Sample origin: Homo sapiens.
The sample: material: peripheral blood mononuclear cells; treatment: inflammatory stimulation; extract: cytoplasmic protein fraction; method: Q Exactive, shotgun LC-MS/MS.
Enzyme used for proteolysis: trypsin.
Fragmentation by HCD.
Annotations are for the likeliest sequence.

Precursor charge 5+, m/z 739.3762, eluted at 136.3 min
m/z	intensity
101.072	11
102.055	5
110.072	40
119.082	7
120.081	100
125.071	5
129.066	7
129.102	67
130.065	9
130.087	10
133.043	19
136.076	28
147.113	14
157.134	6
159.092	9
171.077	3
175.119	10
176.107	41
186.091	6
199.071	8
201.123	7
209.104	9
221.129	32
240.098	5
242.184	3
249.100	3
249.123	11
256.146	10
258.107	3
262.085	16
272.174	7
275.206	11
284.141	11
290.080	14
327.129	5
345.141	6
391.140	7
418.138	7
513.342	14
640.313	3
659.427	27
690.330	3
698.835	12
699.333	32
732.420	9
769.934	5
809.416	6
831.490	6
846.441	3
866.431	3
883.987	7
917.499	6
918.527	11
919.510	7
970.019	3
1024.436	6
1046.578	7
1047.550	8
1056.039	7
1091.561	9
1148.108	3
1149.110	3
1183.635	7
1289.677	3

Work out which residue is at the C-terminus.
Lysine, i.e. K.

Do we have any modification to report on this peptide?
Yes - carbamidomethylation on C3.

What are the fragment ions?
Imm-Q 101.072
Imm-E 102.055
Imm-H 110.072
Imm-F 120.081
internal-AG 129.066
y1-H2O 129.102
y1-NH3 130.087
Imm-C(cam) 133.043
y1 147.113
Imm-W 159.092
a2 221.129
internal-EQ-H2O 240.098
internal-IK 242.184
b2 249.123
internal-EQ 258.107
internal-TC[Carbamidomethyl] 262.085
y2 275.206
internal-C[Carbamidomethyl]E 290.080
internal-SEQ-H2O 327.129
internal-SEQ 345.141
b3-H2O 391.140
internal-C[Carbamidomethyl]EQ 418.138
y6 732.420
y13++ 769.934
y7 831.490
y15++ 883.987
y8 918.527
y16++ 919.510
y17++ 970.019
y9 1046.578
y19-NH3++ 1047.550
y19++ 1056.039
y20++ 1091.561
y21++ 1148.108
y10 1183.635
y23++ 1289.677

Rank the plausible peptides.
FTC[Carbamidomethyl]EQALQHPWIAGDTALDKNIHQSVSEQIKK
Conf.: 0.99
Not ruled out: none

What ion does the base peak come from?
The peak at m/z 120.081 comes from Imm-F, that is, the immonium ion of phenylalanine.

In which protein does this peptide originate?
Calcium/calmodulin-dependent protein kinase type 1 (CAMK1, Q14012), residues 265 to 296.

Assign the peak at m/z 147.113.
mz=147.113; ion=y1; description=the last residue (K), charge 1+